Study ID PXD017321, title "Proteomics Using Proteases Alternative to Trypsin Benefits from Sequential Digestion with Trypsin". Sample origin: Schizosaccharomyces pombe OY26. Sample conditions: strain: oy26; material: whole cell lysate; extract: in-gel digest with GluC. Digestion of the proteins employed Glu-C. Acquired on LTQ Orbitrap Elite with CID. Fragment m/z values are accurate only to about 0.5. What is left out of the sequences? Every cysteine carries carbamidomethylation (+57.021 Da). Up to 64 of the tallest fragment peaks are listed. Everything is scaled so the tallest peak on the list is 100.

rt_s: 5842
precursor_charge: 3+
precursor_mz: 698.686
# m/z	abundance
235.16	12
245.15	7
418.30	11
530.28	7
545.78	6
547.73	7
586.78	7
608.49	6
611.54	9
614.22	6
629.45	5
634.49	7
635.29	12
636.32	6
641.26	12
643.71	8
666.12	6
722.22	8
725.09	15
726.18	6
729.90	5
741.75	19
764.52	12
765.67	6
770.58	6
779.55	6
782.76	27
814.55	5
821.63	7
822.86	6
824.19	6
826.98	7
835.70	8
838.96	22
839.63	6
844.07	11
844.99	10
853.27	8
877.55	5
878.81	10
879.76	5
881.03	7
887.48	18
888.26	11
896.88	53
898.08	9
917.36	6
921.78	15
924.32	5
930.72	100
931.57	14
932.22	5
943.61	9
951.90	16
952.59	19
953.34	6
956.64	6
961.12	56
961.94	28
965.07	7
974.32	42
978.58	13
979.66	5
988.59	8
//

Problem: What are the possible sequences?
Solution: [Acetyl]-MEDLDTKIKTLKNMGVSE [secure]

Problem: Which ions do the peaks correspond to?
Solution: y2+ = 235.16, y7+ = 764.52, y8+ = 877.55, y9+ = 978.58, y13++ = 725.09, y14++ = 782.76, y15++ = 838.96, y16++ = 896.88, y17++ = 961.12, y17+++ = 641.26, b3+ = 418.30, b8+ = 988.59, b15++ = 881.03, b16++ = 930.72, b17++ = 974.32, b16-H2O++ = 921.78, y7+ 13C = 765.67, y9+ 13C = 979.66

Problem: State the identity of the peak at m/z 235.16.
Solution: Ion y2+ is the peak at m/z 235.16: the last 2 residues (SE), charge 1+.

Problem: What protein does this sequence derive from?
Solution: UBA domain-containing protein 6 (ucp6, Q10187), residues 1 to 18.

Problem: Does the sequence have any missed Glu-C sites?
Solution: After E2; 1 in total.

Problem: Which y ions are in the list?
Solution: y2, y7, y8, y9, y13, y14, y15, y16 and y17.